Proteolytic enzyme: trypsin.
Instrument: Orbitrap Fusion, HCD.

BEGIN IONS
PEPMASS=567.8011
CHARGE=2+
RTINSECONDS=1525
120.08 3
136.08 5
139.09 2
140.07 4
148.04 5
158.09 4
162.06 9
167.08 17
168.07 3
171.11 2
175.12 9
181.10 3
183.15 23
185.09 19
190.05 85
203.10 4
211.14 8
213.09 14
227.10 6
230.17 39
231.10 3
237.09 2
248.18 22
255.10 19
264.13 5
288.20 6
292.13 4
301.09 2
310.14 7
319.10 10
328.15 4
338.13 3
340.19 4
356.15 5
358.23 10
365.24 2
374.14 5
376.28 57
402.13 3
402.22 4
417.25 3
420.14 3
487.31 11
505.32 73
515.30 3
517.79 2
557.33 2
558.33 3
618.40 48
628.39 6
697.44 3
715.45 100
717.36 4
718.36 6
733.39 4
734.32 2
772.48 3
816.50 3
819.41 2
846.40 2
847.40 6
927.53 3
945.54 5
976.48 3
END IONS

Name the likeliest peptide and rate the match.
[Acetyl]-M[Oxidation]ETPLEK[TMT6plex]
Posterior probability: 0.99
Other candidates: none in contention

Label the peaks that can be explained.
y4 = 715.45, b1 = 190.05, y2 = 505.32, y1 = 376.28, y3 = 618.40, cleaved tag = 230.17, internal-PL-CO = 183.15, b2-CH4SO = 255.10, internal-ET-H2O = 213.09, y2-H2O = 487.31, y4++ = 358.23, b2 = 319.10, a1 = 162.06, internal-PL = 211.14, internal-ETP-H2O = 310.14, b3-CH4SO = 356.15, y6 = 945.54, internal-ET-CO = 203.10, internal-ETP = 328.15, internal-PLE = 340.19, y5 = 816.50, internal-ET = 231.10, b3-H2O = 402.13, y6-H2O = 927.53, y4-H2O = 697.44, b3 = 420.14, b2-H2O = 301.09

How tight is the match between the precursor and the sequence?
The theoretical value, m/z 567.7993, yields a relative error of +3.1 ppm.

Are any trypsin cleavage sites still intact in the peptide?
It has none.

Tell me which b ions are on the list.
b1, b2 and b3.

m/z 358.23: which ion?
The m/z 358.23 peak is y4++, meaning the last 4 residues (PLEK), charge 2+.